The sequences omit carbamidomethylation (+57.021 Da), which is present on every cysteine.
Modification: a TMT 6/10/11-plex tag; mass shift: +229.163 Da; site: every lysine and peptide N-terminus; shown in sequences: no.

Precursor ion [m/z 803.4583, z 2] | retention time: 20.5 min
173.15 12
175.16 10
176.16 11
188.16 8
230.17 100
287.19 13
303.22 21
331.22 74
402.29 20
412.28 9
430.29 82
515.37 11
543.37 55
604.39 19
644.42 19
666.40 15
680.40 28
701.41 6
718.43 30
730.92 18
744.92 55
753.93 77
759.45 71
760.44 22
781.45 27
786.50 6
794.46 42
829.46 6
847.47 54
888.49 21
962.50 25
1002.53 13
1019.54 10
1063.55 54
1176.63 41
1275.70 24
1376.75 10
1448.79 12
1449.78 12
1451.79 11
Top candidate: TVITDENKEV
ID confidence: 99%
Runners-up: n/a
PTMs: only the fixed ones
Theoretical neutral mass: 1604.9027 Da
Precursor error: -0.4 ppm
Bond coverage: 9 of 9
From protein: Uncharacterized protein At5g48480 (At5g48480, Q9LV66)
Residues: 157-166
Organism: Arabidopsis thaliana
Fragment assignments:
m/z 230.17: tag ion
m/z 430.29: b2
m/z 331.22: b1
m/z 759.45: b5
m/z 543.37: b3
m/z 744.92: b9++
m/z 847.47: y5
m/z 1063.55: y7
m/z 794.46: parent-H2O++
m/z 1176.63: y8
m/z 718.43: y4
m/z 680.40: b8++
m/z 962.50: y6
m/z 1275.70: y9
m/z 303.22: a1
m/z 888.49: b6
m/z 402.29: a2
m/z 644.42: b4
m/z 604.39: y3
m/z 1002.53: b7
m/z 515.37: a3
m/z 412.28: b2-H2O
m/z 829.46: y5-H2O
m/z 701.41: y4-NH3

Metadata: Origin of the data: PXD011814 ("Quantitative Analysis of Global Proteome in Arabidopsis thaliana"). The sample under study is from Arabidopsis thaliana. Sample conditions: material: seedling. Digestion enzyme: trypsin. Note that the data were acquired on Q Exactive with HCD fragmentation.